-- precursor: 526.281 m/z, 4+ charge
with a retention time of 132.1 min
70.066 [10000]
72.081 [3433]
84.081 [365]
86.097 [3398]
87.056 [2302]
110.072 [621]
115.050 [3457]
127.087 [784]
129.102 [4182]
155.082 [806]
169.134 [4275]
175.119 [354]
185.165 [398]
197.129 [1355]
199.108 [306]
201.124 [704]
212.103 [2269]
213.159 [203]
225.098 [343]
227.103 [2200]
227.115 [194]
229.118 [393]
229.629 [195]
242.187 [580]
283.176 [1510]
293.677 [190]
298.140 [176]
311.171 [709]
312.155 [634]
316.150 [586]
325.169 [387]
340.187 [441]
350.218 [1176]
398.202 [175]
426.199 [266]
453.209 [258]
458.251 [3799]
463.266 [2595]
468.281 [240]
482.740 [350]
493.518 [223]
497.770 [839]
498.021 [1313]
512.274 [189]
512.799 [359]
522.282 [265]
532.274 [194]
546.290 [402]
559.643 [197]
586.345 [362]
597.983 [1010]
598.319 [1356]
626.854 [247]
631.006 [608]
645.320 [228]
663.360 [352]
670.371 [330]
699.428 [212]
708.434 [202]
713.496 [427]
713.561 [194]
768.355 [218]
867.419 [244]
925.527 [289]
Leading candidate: GGPVDISHSDLVPELKPWR [99%]
Calculated monoisotopic mass: 2101.0956 Da | Bonds covered: 12 of 18 | Source protein: Glucose-methanol-choline oxidoreductase (CNAG_05258, J9VS38) | Location: 161-179 | Organism: Cryptococcus neoformans | Precursor neutral mass: 2101.095 Da | Residues whose order the peaks leave open: I6-H8, D10-L11, P13-E14, P17-W18
Assignments:
175.119 → y1+
458.251 → y3+
229.629 → y3++
586.345 → y4+
293.677 → y4++
699.428 → y5+
350.218 → y5++
925.527 → y7+
463.266 → y7++
512.799 → y8++
626.854 → y10++
670.371 → y11++
559.643 → y14+++
597.983 → y15+++
631.006 → y16+++
663.360 → y17+++
497.770 → y17++++
115.050 → b2+
212.103 → b3+
311.171 → b4+
426.199 → b5+
87.056 → a2+
283.176 → a4+
398.202 → a5+
127.087 → internal GP-CO
155.082 → internal GP
169.134 → internal PV-CO
185.165 → internal LV-CO
197.129 → internal PV
199.108 → internal PE-CO
201.124 → internal IS
213.159 → internal LV
225.098 → internal SH
227.103 → internal PE
229.118 → internal DI
242.187 → internal LK
298.140 → internal DIS-H2O
312.155 → internal PVD
316.150 → internal DIS
340.187 → internal PEL
453.209 → internal DISH
468.281 → internal PELK
512.274 → internal PVDIS
70.066 → P immonium
72.081 → V immonium
84.081 → K-NH3 immonium
86.097 → L/I immonium
110.072 → H immonium
498.021 → y17++++ isotope
598.319 → y15+++ isotope

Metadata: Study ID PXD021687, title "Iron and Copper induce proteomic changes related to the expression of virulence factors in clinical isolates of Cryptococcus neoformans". The sample material stems from Cryptococcus neoformans VNI. Sample details: strain: clinical isolate 2807 (VNI); material: cytoplasmic protein extract of yeast cells; medium: minimal medium. Digest: trypsin. Source instrument: Q Exactive HF.